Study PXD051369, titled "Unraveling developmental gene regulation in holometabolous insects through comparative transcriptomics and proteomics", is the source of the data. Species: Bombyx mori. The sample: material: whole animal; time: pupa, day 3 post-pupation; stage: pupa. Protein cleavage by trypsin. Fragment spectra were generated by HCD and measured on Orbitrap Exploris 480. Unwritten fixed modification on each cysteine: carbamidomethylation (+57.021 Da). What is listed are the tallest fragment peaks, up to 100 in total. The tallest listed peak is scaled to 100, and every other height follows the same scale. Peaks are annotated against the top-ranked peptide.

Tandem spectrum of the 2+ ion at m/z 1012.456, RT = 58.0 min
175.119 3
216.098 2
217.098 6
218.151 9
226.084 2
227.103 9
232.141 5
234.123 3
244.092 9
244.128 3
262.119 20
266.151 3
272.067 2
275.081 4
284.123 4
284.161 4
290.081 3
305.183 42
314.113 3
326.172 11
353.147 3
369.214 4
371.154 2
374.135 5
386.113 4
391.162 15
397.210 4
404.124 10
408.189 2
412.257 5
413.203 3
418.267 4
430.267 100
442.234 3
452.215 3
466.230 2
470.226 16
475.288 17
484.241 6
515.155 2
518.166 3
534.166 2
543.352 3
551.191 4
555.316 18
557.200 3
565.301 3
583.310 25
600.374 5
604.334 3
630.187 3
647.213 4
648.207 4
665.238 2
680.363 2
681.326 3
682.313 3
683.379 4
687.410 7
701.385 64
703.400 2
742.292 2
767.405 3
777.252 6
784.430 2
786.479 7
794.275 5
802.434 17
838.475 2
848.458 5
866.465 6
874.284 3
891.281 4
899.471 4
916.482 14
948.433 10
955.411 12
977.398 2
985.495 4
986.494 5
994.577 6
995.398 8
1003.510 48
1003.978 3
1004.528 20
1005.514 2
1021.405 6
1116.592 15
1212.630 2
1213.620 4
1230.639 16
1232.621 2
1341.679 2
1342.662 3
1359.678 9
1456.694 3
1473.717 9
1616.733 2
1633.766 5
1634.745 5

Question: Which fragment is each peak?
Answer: 216.098 (internal-NT), 218.151 (y2), 226.084 (internal-NE-H2O), 227.103 (internal-PE), 234.123 (a2), 244.092 (internal-NE), 262.119 (b2), 275.081 (internal-CN), 284.123 (internal-PEG), 290.081 (internal-EC), 305.183 (y3), 374.135 (b3-NH3), 386.113 (internal-NEC-H2O), 391.162 (b3), 397.210 (internal-PEGI), 404.124 (internal-NEC), 418.267 (y4), 475.288 (y5), 484.241 (internal-PEGIS), 518.166 (internal-NECN), 534.166 (b4-NH3), 551.191 (b4), 604.334 (y6), 648.207 (b5-NH3), 665.238 (b5), 683.379 (y7-H2O), 701.385 (y7), 777.252 (b6-NH3), 784.430 (y8-H2O), 794.275 (b6), 802.434 (y8), 916.482 (y9), 985.495 (y10-H2O), 1003.510 (y10), 1021.405 (b8), 1116.592 (y11), 1212.630 (y12-H2O), 1213.620 (y12-NH3), 1230.639 (y12), 1341.679 (y13-H2O), 1342.662 (y13-NH3), 1359.678 (y13), 1456.694 (y14-NH3), 1473.717 (y14), 1616.733 (y15-NH3), 1633.766 (y15)

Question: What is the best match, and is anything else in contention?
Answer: FNECNENLSNTPEGISAK
ID confidence: high, 99%